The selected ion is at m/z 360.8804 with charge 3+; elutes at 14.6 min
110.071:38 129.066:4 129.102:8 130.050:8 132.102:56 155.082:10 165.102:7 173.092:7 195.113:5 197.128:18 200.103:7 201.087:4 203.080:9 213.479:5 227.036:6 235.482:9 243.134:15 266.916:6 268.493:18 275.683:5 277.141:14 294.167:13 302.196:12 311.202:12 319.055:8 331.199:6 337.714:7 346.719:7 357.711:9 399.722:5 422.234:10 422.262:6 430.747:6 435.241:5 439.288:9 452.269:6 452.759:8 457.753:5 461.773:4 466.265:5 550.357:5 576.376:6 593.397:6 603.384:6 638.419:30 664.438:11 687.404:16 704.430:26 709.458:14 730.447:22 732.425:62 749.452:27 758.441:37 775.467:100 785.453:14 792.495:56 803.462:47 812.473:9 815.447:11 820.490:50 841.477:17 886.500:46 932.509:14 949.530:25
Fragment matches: 110.071 H immonium | 132.102 y1+ | 243.134 y2-H2O+ | 275.683 b4++ | 277.141 b2-NH3+ | 294.167 b2+ | 302.196 b5-H2O++ | 311.202 b5++ | 422.262 b3+ | 466.265 b8-H2O++ | 550.357 b4+ | 603.384 b5-H2O+ | 732.425 b6-NH3+ | 749.452 b6+ | 792.495 a7+ | 803.462 b7-NH3+ | 820.490 b7+ | 932.509 b8-NH3+ | 949.530 b8+
Assignment: HRKKAQAEL
Assignment confidence: 0.99
Modifications: none
Matched intensity: 44%
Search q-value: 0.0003
Organism: Homo sapiens
Order not shown by the fragments: H1-R2

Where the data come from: The sample analysed here came from Homo sapiens. Sample conditions: material: lung tumor tissue; clinical group: non-small cell lung carcinoma; extract: MHC class I immunoprecipitation (W6/32), eluted peptides. Protease treatment was omitted before the peptides were measured. The mass spectrometer was orbitrap.